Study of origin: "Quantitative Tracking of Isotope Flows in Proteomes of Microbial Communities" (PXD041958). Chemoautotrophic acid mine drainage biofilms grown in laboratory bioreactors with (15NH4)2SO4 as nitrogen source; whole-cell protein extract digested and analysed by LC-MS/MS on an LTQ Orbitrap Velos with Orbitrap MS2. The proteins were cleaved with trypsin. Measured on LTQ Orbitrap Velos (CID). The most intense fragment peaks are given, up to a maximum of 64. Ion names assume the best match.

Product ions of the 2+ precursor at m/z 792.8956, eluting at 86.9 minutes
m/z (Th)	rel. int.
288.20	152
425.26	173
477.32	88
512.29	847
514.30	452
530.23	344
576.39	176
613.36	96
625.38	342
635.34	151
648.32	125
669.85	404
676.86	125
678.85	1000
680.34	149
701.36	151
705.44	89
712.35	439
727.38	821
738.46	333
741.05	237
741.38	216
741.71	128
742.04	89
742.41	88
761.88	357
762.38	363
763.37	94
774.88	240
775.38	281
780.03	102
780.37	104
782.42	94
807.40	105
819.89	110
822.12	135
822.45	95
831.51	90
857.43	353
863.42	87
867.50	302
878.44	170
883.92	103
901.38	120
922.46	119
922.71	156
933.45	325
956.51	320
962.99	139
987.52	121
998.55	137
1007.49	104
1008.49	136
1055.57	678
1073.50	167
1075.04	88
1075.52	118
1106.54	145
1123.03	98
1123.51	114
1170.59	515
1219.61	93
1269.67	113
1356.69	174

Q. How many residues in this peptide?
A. A total of 14 residues.

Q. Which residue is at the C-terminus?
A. The residue is arginine (R).

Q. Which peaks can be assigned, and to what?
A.
y2: 288.20
y3: 425.26
y4: 512.29
y5: 625.38
y6: 738.46
y7: 867.50
y8: 998.55
y9: 1055.57
y10: 1170.59
y11: 1269.67
y11^2: 635.34
y12: 1356.69
y12^2: 678.85
y13^2: 727.38
b5: 530.23
b10: 1073.50
y12-18^2: 669.85

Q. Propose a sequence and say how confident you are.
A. MPSVDGMELLSHLR (99%)

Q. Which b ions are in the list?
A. b5 and b10.

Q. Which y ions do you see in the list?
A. y2, y3, y4, y5, y6, y7, y8, y9, y10, y11, y12 and y13.

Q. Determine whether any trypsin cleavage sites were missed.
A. No site was missed.

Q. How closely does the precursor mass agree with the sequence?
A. theoretical_mz=792.8973; error=-2.1 ppm.